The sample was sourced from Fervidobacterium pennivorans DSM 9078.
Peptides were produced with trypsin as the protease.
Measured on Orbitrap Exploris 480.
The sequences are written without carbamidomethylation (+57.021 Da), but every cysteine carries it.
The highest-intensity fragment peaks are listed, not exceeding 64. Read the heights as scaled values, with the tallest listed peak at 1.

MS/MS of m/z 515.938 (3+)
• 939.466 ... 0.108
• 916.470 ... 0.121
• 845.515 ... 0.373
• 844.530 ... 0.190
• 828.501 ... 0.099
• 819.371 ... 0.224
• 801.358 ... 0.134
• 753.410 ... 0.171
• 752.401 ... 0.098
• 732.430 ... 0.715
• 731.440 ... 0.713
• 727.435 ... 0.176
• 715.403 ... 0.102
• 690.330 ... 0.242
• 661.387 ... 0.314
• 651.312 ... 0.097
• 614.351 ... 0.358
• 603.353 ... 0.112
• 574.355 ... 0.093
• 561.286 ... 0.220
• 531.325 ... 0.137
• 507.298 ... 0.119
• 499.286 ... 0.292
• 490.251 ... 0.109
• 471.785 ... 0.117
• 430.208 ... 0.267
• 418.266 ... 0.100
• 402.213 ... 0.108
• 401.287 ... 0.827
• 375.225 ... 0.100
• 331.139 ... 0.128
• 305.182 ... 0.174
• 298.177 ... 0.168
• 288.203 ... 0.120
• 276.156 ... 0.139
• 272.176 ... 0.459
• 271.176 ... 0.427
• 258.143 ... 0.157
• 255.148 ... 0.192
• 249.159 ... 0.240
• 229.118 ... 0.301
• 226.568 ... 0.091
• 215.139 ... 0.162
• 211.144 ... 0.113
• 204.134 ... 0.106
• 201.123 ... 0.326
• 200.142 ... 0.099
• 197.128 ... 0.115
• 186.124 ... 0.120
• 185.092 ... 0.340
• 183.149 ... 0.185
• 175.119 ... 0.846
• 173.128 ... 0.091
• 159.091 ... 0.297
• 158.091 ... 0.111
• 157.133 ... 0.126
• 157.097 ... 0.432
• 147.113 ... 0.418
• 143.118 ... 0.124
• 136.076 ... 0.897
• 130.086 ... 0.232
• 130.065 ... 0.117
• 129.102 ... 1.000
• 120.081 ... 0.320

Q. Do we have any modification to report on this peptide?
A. No, none.

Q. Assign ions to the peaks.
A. y1-H2O = 129.102 | y1-NH3 = 130.086 | y1 = 147.113 | y2-H2O = 258.143 | y2 = 276.156 | y3 = 375.225 | y4 = 490.251 | y5 = 561.286 | b6 = 614.351 | y6 = 690.330 | b7 = 727.435 | y7-H2O = 801.358 | y7 = 819.371

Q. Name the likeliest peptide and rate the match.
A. KIEVSGLEEADVEK (confidence 99%)

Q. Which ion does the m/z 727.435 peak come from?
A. The m/z 727.435 peak is b7, meaning the first 7 residues (KIEVSGL), charge 1+.

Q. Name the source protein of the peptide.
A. CRISPR system Cms protein Csm2 (Ferpe_1553, H9UDM7), residues 64 to 77.